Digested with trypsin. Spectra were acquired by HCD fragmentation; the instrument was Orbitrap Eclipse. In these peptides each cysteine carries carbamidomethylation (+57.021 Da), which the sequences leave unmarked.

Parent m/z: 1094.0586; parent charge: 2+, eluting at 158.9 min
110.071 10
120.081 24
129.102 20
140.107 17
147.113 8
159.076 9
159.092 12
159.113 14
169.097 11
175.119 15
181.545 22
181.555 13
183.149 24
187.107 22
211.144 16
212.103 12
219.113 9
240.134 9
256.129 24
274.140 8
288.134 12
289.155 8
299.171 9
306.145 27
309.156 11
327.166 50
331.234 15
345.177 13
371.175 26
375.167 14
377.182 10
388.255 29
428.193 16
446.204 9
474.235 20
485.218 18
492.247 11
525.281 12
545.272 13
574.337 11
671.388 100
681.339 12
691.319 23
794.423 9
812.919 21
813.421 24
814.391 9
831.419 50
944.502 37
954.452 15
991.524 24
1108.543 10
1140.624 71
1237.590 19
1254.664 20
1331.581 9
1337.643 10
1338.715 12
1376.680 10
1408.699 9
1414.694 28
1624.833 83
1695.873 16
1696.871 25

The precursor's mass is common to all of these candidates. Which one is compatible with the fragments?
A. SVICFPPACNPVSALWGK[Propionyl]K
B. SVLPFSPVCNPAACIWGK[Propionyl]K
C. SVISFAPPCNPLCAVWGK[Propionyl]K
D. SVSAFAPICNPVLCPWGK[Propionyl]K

D, peptide SVSAFAPICNPVLCPWGK[Propionyl]K. Matched b and y fragment ions: 5 for A, 5 for B, 5 for C and 17 for D.

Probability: 0.90
Fragment matches: 120.08 = imm. F, 129.10 = y1-H2O, 147.11 = y1, 159.08 = int SA, 159.09 = imm. W, 159.11 = a2, 169.10 = b2-H2O, 183.15 = int PI-CO, 187.11 = b2, 211.14 = int PI, 212.10 = int NP, 219.11 = int AF, 256.13 = b3-H2O, 274.14 = b3, 288.13 = int SAF-H2O, 306.15 = int SAF, 327.17 = b4-H2O, 331.23 = y2, 345.18 = b4, 371.18 = int PIC, 377.18 = int SAFA, 388.26 = y3, 474.24 = b5-H2O, 485.22 = int PICN, 492.25 = b5, 525.28 = int PWGK[Propionyl], 545.27 = b6-H2O, 574.34 = y4, 671.39 = y5, 681.34 = int PICNPV, 812.92 = y13^2, 813.42 = y13^2 isotope, 814.39 = y6-NH3, 831.42 = y6, 944.50 = y7, 1140.62 = y9, 1254.66 = y10, 1414.69 = y11, 1624.83 = y13, 1695.87 = y14, 1696.87 = y14 isotope